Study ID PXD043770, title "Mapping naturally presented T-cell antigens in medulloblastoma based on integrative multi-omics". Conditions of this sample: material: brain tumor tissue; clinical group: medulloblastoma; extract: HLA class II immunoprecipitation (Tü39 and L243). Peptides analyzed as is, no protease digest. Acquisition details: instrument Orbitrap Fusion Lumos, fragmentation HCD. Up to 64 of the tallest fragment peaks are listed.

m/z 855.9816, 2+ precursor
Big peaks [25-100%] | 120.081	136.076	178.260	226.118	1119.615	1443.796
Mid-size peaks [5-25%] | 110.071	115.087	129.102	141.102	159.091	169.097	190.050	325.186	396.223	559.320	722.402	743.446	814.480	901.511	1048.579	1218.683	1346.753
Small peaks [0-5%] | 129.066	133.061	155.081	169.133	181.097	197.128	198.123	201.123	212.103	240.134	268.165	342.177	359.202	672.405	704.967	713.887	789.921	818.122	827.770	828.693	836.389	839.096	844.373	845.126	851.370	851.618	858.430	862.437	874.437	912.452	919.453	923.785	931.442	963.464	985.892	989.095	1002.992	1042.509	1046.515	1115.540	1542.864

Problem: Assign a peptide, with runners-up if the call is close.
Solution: APVPQVAFSAALSLPRS (very high)

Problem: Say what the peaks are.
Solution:
m/z 359.202: y3
m/z 559.320: y5
m/z 672.405: y6
m/z 743.446: y7
m/z 814.480: y8
m/z 901.511: y9
m/z 1048.579: y10
m/z 1119.615: y11
m/z 1218.683: y12
m/z 1346.753: y13
m/z 1443.796: y14
m/z 722.402: y14^2+
m/z 1542.864: y15
m/z 169.097: b2
m/z 268.165: b3
m/z 342.177: y3-NH3
m/z 713.887: y14-NH3^2+
m/z 141.102: a2
m/z 169.133: int(PV-CO)
m/z 197.128: int(PV)
m/z 198.123: int(PQ-CO)
m/z 201.123: int(LS)
m/z 226.118: int(PQ)
m/z 325.186: int(VPQ)
m/z 396.223: int(PQVA)
m/z 120.081: immonium F

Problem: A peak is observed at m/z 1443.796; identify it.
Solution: The ion observed at m/z 1443.796 is y14. It represents the last 14 residues (PQVAFSAALSLPRS), charge 1+.

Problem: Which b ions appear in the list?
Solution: b2 and b3.

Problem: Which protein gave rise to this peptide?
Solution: EMILIN-1 (EMILIN1, Q9Y6C2), residues 866 to 882.